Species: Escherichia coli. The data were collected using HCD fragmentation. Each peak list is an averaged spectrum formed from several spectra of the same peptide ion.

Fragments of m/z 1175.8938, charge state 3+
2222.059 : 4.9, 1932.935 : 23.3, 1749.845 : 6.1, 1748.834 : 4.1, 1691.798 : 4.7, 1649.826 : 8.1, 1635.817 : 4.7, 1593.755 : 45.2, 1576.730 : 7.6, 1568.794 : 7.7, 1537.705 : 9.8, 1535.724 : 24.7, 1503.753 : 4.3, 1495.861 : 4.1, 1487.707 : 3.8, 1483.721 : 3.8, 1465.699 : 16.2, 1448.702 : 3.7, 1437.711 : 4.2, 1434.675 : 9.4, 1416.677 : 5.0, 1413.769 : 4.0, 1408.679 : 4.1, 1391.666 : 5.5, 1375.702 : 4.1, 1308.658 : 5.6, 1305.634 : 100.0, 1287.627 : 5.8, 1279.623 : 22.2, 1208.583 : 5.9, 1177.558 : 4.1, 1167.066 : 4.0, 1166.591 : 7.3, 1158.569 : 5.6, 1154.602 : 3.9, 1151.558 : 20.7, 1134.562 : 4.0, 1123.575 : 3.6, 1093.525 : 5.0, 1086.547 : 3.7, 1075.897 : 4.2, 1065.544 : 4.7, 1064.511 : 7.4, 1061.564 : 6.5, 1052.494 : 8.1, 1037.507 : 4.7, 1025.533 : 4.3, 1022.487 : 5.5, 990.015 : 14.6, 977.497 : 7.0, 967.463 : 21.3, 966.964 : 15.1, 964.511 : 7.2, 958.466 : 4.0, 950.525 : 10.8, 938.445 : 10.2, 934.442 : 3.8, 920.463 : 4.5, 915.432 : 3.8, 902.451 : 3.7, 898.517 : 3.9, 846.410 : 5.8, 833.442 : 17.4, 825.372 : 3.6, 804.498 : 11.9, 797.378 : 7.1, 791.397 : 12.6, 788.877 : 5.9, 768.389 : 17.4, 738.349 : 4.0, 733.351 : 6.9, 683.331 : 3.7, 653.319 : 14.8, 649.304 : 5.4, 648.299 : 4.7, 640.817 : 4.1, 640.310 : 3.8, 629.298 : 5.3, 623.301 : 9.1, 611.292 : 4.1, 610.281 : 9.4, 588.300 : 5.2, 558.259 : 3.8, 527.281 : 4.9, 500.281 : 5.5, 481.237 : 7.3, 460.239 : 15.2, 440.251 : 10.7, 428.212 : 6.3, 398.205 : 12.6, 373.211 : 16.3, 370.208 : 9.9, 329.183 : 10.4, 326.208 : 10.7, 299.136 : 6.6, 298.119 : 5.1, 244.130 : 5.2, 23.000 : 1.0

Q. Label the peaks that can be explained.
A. y13 at 1305.634, b15 at 1593.755, y15 at 1535.724, y20 at 1932.935, b13 at 1279.623, y20^2+i at 967.463, b12 at 1151.558, y7 at 833.442, y3 at 373.211, b14 at 1465.699, y4 at 460.239, y20^2 at 966.964, y13^2 at 653.319, int PSGGV at 398.205, b10 at 938.445, y14 at 1434.675, y5 at 623.301, b11 at 1052.494, b15-17 at 1576.730, y10 at 1064.511, b15^2 at 797.378, y9 at 977.497, b14^2 at 733.351, int PSGG at 299.136, y18+i at 1749.845, b15-17^2 at 788.877, y12 at 1208.583, y13-18 at 1287.627, y17^2 at 846.410, y21-17^2 at 1022.487, y14-18 at 1416.677, b21-18^2 at 1037.507, y17 at 1691.798, y8 at 920.463, a14 at 1437.711, b13^2+i at 640.817, y18 at 1748.834, y20-17^2 at 958.466, b13^2 at 640.310, y8-18 at 902.451, a12 at 1123.575, b9 at 825.372

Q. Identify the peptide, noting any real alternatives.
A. WGGGAGTTHLNVQWQPSGGVTEPGSSGSPIYSPEK
Conf.: 99%

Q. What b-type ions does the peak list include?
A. b9, b10, b11, b12, b13, b14 and b15.

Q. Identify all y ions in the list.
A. y3, y4, y5, y7, y8, y9, y10, y12, y13, y14, y15, y17, y18 and y20.

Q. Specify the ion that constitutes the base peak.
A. The ion at m/z 1305.634 is y13, corresponding to the last 13 residues (PGSSGSPIYSPEK), charge 1+.

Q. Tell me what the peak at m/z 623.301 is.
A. m/z 623.301 is assigned as y5, that is, the last 5 residues (YSPEK), charge 1+.